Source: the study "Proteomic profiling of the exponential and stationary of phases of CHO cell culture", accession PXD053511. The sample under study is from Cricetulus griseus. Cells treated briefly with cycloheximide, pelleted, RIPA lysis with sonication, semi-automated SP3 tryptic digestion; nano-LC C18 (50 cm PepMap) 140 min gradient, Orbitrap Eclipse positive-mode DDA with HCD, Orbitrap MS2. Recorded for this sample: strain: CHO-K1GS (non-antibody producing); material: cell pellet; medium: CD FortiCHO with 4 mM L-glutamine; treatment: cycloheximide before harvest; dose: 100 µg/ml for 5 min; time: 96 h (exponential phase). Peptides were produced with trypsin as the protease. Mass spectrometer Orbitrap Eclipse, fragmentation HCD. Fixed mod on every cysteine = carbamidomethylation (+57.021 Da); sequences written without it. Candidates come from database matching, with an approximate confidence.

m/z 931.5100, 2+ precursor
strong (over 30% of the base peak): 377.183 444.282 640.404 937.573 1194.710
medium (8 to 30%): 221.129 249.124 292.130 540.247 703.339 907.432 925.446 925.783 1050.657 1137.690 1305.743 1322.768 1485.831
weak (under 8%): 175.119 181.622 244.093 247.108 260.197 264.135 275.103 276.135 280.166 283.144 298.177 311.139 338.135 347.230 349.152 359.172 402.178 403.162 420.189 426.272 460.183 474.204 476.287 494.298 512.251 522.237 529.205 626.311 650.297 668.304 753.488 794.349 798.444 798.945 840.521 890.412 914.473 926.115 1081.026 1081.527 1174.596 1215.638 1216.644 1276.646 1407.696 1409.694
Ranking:
1. TFQYQGSLPSLPVPSLK (prob. 99%)
Elemental formula: C87H136N20O25 | Error: +3.7 ppm | Neutral mass: 1861.005 Da | Order taken from the database: T1-F2, P12-V13, L16-K17
Annotated peaks: 221.129 -> a2, 249.124 -> b2, 260.197 -> y2, 264.135 -> internal QY-CO, 276.135 -> internal FQ, 280.166 -> internal SLP-H2O, 292.130 -> internal QY, 298.177 -> internal SLP, 347.230 -> y3, 349.152 -> internal YQG, 359.172 -> b3-H2O, 377.183 -> b3, 420.189 -> internal QYQ, 426.272 -> y4-H2O, 444.282 -> y4, 494.298 -> internal PSLPV, 512.251 -> a4, 522.237 -> b4-H2O, 540.247 -> b4, 640.404 -> y6, 650.297 -> b5-H2O, 668.304 -> b5, 753.488 -> y7, 794.349 -> b7-H2O, 798.444 -> y15-H2O++, 798.945 -> y15-H2O++ iso1, 840.521 -> y8, 907.432 -> b8-H2O, 925.446 -> b8, 937.573 -> y9, 1050.657 -> y10, 1137.690 -> y11, 1194.710 -> y12, 1305.743 -> y13-NH3, 1322.768 -> y13, 1485.831 -> y14